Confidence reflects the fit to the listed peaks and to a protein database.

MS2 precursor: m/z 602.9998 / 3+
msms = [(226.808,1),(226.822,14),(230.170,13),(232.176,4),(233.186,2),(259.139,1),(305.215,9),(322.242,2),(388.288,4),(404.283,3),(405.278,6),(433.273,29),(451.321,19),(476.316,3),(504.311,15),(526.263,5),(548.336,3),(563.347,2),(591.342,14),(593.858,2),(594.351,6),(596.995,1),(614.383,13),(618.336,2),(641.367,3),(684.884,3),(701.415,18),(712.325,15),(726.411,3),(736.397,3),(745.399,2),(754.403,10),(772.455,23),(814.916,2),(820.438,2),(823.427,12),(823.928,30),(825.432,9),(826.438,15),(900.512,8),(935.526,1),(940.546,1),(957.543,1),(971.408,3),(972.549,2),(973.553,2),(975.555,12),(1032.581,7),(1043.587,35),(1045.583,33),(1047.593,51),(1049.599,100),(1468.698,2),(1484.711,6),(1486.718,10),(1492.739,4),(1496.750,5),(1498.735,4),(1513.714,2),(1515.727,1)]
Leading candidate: (+304.21)-VK(+304.21)GSDGESYTR
Confidence: 90%
Elemental formula: C65[13C]14H129N17[15N]4O26
Explained intensity: 7%
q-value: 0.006
Protein: Flagellar hook protein FlgE (flgE, Q6MHY9)
Neutral mass: 1805.978 Da
Order not shown by the fragments: G3-D5, G6-E7, Y9-R11
Peak labels:
526.263: y4
712.325: y6 +GE
971.408: y9 +GSD
404.283: b1 +(+304.21)-V
548.336: b5(2+)
641.367: b7(2+) +GE
684.884: b8(2+) +S
259.139: y2-NH3
596.995: precursor-H2O(3+)
305.215: tag ion

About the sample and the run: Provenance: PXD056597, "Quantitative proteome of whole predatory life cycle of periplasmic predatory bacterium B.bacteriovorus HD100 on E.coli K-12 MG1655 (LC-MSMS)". Sample from Bdellovibrio bacteriovorus HD100. Conditions of this sample: strain: HD100 and K-12 MG1655; material: cell pellet; genotype: wild type; medium: Ca/HEPES buffer. Protease: trypsin. The experiment used Orbitrap Fusion Lumos as its mass spectrometer.